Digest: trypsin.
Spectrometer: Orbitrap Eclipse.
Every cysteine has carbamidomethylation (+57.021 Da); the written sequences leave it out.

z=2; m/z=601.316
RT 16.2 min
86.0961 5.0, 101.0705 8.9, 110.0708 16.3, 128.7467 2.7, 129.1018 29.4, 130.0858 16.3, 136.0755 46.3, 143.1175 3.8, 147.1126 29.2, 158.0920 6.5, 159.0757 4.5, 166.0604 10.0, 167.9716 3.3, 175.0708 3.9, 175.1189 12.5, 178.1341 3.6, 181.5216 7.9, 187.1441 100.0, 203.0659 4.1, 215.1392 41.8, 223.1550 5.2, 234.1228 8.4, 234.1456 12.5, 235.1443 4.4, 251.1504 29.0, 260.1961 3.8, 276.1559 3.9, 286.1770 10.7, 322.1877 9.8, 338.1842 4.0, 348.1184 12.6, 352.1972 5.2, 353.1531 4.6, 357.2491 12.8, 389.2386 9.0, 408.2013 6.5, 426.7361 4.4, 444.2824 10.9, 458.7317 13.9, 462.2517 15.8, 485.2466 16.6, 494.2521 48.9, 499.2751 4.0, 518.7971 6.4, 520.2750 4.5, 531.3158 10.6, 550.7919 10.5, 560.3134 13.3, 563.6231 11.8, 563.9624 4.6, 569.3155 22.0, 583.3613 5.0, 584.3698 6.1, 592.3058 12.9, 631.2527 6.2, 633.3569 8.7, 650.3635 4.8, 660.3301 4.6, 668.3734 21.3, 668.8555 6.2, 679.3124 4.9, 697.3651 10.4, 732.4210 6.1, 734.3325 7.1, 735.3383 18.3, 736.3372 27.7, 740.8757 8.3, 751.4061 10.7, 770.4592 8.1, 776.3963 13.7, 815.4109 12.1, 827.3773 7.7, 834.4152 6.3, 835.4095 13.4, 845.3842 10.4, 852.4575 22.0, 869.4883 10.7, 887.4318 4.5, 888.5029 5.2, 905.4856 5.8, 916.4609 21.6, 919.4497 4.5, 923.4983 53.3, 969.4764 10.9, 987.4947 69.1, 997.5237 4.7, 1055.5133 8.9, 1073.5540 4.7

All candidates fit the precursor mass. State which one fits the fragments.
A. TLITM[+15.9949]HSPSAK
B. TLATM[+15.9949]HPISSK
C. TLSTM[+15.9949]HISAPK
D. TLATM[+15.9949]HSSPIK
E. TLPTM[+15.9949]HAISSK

D
Matching b and y ions: 6 for A, 14 for B, 7 for C, 17 for D and 7 for E.

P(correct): 0.99
What each peak is: 86.10 -> imm(L/I); 110.07 -> imm(H); 129.10 -> y1-H2O; 130.09 -> y1-NH3; 147.11 -> y1; 175.07 -> SS internal; 187.14 -> a2; 215.14 -> b2; 260.20 -> y2; 286.18 -> b3; 357.25 -> y3; 408.20 -> y7²⁺; 426.74 -> y8-CH4SO²⁺; 444.28 -> y4; 458.73 -> y8²⁺; 462.25 -> y9-CH4SO²⁺; 485.25 -> y9-H2O²⁺; 494.25 -> y9²⁺; 518.80 -> y10-CH4SO²⁺; 531.32 -> y5; 550.79 -> y10²⁺; 569.32 -> prec-CH4SO²⁺; 592.31 -> prec-H2O²⁺; 650.36 -> y6-H2O; 668.37 -> y6; 751.41 -> y7-CH4SO; 815.41 -> y7; 827.38 -> b8-H2O; 845.38 -> b8; 852.46 -> y8-CH4SO; 916.46 -> y8; 923.50 -> y9-CH4SO; 969.48 -> y9-H2O; 987.49 -> y9; 1055.51 -> b10